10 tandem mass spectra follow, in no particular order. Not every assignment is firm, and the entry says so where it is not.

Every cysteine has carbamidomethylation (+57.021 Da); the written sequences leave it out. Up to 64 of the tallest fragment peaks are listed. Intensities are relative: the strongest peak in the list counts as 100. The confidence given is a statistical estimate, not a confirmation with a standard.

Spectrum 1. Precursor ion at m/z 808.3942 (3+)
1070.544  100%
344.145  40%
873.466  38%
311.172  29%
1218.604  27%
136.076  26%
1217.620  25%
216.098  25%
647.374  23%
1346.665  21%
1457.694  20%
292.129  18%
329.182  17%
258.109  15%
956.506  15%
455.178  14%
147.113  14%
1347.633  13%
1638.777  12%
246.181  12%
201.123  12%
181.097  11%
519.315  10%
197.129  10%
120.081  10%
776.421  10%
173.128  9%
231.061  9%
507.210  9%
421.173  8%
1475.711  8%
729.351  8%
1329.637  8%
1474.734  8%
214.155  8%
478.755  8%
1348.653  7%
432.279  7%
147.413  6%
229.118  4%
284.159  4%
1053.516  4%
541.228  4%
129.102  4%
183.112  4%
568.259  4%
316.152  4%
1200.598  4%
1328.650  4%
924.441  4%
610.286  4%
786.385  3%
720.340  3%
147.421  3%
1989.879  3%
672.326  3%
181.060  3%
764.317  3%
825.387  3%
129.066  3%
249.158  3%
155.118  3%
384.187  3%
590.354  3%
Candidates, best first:
#1 LSQIDDLYQEFN[Ammonia-loss]TPEGASSVVK, probability 75%
Neutral mass: 2422.161 Da
Identified fragments:
* 120.081 = F immonium
* 129.066 = GA internal
* 129.102 = y1-H2O
* 136.076 = Y immonium
* 147.113 = y1
* 173.128 = y3 2+
* 183.112 = b2-H2O
* 201.123 = b2
* 216.098 = SQ internal
* 229.118 = ID internal
* 231.061 = DD internal
* 246.181 = y2
* 258.109 = QE internal
* 292.129 = YQ internal
* 311.172 = b3-H2O
* 329.182 = b3
* 344.145 = IDD internal
* 421.173 = YQE internal
* 432.279 = y4
* 478.755 = y10-H2O 2+
* 507.210 = DDLY internal
* 519.315 = y5
* 590.354 = y6
* 647.374 = y7
* 672.326 = b6
* 729.351 = y14-H2O 2+
* 776.421 = y8
* 873.466 = y9
* 956.506 = y10-H2O
* 1053.516 = y11-H2O
* 1200.598 = y12-H2O
* 1218.604 = y12
* 1329.637 = y13-H2O
* 1347.633 = y13
* 1457.694 = y14-H2O
* 1475.711 = y14
* 1638.777 = y15

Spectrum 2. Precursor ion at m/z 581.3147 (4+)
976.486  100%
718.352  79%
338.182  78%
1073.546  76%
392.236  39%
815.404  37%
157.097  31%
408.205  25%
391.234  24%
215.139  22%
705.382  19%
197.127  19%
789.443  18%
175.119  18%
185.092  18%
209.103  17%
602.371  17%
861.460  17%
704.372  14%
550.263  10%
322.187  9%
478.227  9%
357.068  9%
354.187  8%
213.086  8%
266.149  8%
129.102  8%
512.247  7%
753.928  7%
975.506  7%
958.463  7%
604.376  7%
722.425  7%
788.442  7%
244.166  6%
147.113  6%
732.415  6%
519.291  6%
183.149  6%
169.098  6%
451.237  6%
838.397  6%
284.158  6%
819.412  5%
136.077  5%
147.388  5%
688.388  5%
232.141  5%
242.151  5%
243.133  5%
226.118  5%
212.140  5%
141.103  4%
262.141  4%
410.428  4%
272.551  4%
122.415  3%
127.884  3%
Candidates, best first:
#1 SPVIM[Oxidation]REEKPPLLPPAPDYR selected as M+1, probability 90%
Explained intensity: 36%
Neutral mass: 2321.230 Da (M+1 peak)
Identified fragments:
* 136.077 = Y immonium
* 157.097 = a2
* 175.119 = y1
* 185.092 = b2
* 266.149 = b3-H2O
* 284.158 = b3
* 338.182 = y2
* 408.205 = y7 2+
* 478.227 = PPAPD internal
* 550.263 = y4
* 718.352 = y6
* 815.404 = y7
* 958.463 = b8

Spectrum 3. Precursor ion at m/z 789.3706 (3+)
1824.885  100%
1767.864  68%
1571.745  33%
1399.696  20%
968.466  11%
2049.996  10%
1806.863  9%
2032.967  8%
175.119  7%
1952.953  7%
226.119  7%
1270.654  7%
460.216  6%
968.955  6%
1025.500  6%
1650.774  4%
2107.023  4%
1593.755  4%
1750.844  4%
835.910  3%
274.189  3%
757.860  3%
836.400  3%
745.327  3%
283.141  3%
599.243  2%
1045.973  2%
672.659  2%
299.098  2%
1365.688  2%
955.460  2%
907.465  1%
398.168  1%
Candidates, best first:
#1 GDSGPQGPVGDEGLQGIRGEP[Oxidation]GDR, probability 70%
Neutral mass: 2365.090 Da
Identified fragments:
* 175.119 = y1
* 226.119 = PQ internal
* 283.141 = GPQ internal
* 299.098 = b4-H2O
* 460.216 = y4
* 599.243 = b7
* 757.860 = y14 2+
* 835.910 = y16 2+
* 955.460 = y9-NH3
* 968.466 = y19-NH3 2+
* 1025.500 = y20 2+
* 1270.654 = y12
* 1399.696 = y13
* 1571.745 = y15
* 1750.844 = y17-NH3
* 1767.864 = y17
* 1806.863 = y18-H2O
* 1824.885 = y18
* 1952.953 = y19
* 2032.967 = y20-NH3
* 2049.996 = y20
* 2107.023 = y21

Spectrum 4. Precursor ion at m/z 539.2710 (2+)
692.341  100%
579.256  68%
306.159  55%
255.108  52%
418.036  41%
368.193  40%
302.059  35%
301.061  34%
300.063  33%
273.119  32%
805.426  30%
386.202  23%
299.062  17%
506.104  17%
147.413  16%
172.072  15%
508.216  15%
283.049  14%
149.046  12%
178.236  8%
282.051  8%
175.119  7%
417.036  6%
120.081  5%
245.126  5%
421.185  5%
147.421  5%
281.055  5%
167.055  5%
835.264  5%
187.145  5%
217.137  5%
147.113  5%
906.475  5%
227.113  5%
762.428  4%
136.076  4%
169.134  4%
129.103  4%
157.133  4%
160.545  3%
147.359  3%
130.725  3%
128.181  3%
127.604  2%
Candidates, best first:
#1 [Carbamyl]-GATLLASDMR, probability 85%
Explained intensity: 59%
Neutral mass: 1076.527 Da
Identified fragments:
* 172.072 = b2
* 175.119 = y1
* 245.126 = a3
* 255.108 = b3-H2O
* 273.119 = b3
* 306.159 = y2
* 368.193 = b4-H2O
* 386.202 = b4
* 421.185 = y3
* 508.216 = y4
* 579.256 = y5
* 692.341 = y6
* 805.426 = y7
* 906.475 = y8

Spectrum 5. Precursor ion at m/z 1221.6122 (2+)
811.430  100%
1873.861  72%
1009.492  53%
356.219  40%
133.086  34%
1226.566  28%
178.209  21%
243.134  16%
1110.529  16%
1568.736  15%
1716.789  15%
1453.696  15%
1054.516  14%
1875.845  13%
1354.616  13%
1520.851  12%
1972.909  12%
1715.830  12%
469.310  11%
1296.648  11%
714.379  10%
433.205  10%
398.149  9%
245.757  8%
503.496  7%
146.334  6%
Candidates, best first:
#1 LELLVSAFDVQGDENPPAIEER selected as M+1, probability 99%
Explained intensity: 60%
Neutral mass: 2441.210 Da (M+1 peak)
Identified fragments:
* 243.134 = b2
* 356.219 = b3
* 433.205 = y3
* 714.379 = y6
* 811.430 = y7
* 1054.516 = y9
* 1226.566 = y11
* 1354.616 = y12
* 1453.696 = y13
* 1568.736 = y14
* 1873.861 = y17
* 1972.909 = y18

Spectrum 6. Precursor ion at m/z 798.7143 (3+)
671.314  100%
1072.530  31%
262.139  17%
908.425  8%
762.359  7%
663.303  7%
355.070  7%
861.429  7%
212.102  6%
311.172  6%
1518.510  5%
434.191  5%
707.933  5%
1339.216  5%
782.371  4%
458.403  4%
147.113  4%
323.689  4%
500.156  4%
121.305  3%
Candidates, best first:
#1 LTSHSPGNNVSNNPNVVTQGN[Deamidated]DK, probability 90%
Explained intensity: 38%
Neutral mass: 2393.121 Da
Identified fragments:
* 147.113 = y1
* 262.139 = y2
* 311.172 = PNV internal
* 434.191 = y4
* 663.303 = y6
* 762.359 = y7
* 861.429 = y8
* 908.425 = b9
* 1072.530 = y10

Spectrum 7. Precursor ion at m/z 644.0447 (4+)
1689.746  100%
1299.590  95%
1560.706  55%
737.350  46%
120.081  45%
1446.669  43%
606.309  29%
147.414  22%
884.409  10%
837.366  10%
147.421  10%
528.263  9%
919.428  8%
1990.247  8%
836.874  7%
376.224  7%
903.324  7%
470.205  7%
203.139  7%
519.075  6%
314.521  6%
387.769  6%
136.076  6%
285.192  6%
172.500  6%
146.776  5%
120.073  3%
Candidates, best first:
#1 ENDRN[Deamidated]RDGLIDFNEFMTETQK, probability 35%
#2 EN[Deamidated]DRNRDGLIDFNEFMTETQK, probability 35%
#3 ENDRNRDGLIDFN[Deamidated]EFMTETQK, probability 10%
Neutral mass: 2572.150 Da
Identified fragments, assuming the first:
* 120.081 = F immonium
* 376.224 = y3
* 606.309 = y5
* 737.350 = y6
* 884.409 = y7
* 1299.590 = b11
* 1446.669 = b12
* 1560.706 = b13
* 1689.746 = b14

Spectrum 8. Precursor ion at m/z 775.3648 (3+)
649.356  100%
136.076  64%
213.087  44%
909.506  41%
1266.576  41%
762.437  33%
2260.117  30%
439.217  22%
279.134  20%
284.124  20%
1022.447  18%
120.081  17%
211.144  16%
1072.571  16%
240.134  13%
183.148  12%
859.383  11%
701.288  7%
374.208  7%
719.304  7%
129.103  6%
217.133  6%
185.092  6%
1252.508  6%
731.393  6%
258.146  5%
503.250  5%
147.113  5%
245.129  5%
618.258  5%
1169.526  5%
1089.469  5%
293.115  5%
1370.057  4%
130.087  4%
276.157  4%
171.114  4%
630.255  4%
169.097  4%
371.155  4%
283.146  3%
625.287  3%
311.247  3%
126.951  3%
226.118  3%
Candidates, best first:
#1 EKTECAPTN[Deamidated]GYYFLPLYEK, probability 90%
Explained intensity: 64%
Neutral mass: 2323.073 Da
Identified fragments:
* 120.081 = F immonium
* 129.103 = y1-H2O
* 130.087 = y1-NH3
* 136.076 = Y immonium
* 147.113 = y1
* 169.097 = AP internal
* 183.148 = LP-CO internal
* 211.144 = LP internal
* 240.134 = b2-H2O
* 258.146 = b2
* 276.157 = y2
* 293.115 = YE internal
* 371.155 = PTN[Deamidated]G internal
* 374.208 = PLY internal
* 439.217 = y3
* 503.250 = PLYE internal
* 618.258 = b11-NH3 2+
* 630.255 = b5-H2O
* 649.356 = y5
* 701.288 = b6-H2O
* 719.304 = b6
* 762.437 = y6
* 909.506 = y7
* 1072.571 = y8
* 1089.469 = b10
* 1252.508 = b11

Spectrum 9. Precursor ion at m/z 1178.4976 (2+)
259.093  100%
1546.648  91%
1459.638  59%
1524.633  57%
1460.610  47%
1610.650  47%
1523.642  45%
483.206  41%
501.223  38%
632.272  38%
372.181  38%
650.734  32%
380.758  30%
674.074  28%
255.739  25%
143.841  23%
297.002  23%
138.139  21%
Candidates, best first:
#1 EIEEMLSPENDSSVM[Oxidation]SDDSPK selected as M+1, probability 85%
Explained intensity: 46%
Neutral mass: 2354.981 Da (M+1 peak)
Identified fragments:
* 372.181 = b3
* 483.206 = b4-H2O
* 501.223 = b4
* 632.272 = b5
* 1459.638 = y14-CH4SO
* 1523.642 = y14
* 1524.633 = y14 M+1
* 1610.650 = y15

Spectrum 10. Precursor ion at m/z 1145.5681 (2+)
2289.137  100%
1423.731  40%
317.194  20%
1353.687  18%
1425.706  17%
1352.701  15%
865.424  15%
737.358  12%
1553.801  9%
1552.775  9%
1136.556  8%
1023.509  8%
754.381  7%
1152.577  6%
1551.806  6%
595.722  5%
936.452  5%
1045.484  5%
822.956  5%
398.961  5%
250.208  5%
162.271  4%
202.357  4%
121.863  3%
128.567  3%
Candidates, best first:
#1 ISGQVDHQASLMIESLFDAAR selected as M+2, probability 90%
Explained intensity: 38%
Neutral mass: 2289.122 Da (M+2 peak)
Identified fragments:
* 317.194 = y3
* 737.358 = b7
* 865.424 = b8
* 936.452 = b9
* 1136.556 = b11
* 1152.577 = y10
* 1352.701 = y12
* 1423.731 = y13
* 1551.806 = y14

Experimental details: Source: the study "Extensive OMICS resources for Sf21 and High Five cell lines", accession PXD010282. The study covers Spodoptera frugiperda and Trichoplusia ni. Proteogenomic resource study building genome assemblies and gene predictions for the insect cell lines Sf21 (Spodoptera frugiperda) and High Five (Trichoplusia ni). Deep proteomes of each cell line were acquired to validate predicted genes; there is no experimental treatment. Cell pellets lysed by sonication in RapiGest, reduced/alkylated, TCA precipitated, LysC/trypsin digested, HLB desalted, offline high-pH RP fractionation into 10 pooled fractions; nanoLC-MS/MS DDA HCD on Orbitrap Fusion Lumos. Cleaved with trypsin. Charge deconvolution was applied to those fragments whose charge was readable.